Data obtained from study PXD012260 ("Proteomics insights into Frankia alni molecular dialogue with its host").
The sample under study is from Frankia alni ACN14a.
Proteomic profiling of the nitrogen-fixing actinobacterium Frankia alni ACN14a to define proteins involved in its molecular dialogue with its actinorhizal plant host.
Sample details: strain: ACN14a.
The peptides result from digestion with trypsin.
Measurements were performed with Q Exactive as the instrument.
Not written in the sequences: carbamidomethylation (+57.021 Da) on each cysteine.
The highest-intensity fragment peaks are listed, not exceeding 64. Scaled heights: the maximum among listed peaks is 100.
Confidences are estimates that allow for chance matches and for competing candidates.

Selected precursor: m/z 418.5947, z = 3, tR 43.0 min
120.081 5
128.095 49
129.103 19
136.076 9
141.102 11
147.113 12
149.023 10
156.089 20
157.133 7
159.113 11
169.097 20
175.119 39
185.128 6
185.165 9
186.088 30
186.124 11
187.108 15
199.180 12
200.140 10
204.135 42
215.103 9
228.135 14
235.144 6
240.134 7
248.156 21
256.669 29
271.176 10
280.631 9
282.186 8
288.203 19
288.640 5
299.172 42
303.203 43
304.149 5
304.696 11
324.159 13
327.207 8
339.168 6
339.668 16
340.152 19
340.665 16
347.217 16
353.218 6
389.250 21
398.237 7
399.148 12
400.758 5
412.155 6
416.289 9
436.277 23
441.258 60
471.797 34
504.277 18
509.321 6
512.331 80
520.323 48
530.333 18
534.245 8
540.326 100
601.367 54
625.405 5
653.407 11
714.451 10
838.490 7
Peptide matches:
#1 GRLNVLANIVGK - 99%
Modifications: none
Chemical formula: C55H100N18O15
Calculated monoisotopic mass: 1252.7616 Da
Mass error: +0.6 ppm
Backbone bonds with an ion: 8 of 11
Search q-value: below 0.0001
Protein: 2-oxoglutarate dehydrogenase, E1 component (SucA) (sucA, Q0RD67)
Protein positions: 604-615
Organism: Frankia alni
Precursor neutral mass: 1252.762 Da
Residues the ladder does not order: G1-N4
Interpreted peaks: y1 147.113 | y2 204.135 | y3 303.203 | y4 416.289 | y5 530.333 | y6 601.367 | y7 714.451 | b4 441.258 | b5 540.326 | b6 653.407 | b6++ 327.207 | b8 838.490 | y1-H2O 129.103 | y2-H2O 186.124 | y2-NH3 187.108 | a5 512.331 | internal-LAN 299.172 | internal-NVLA 398.237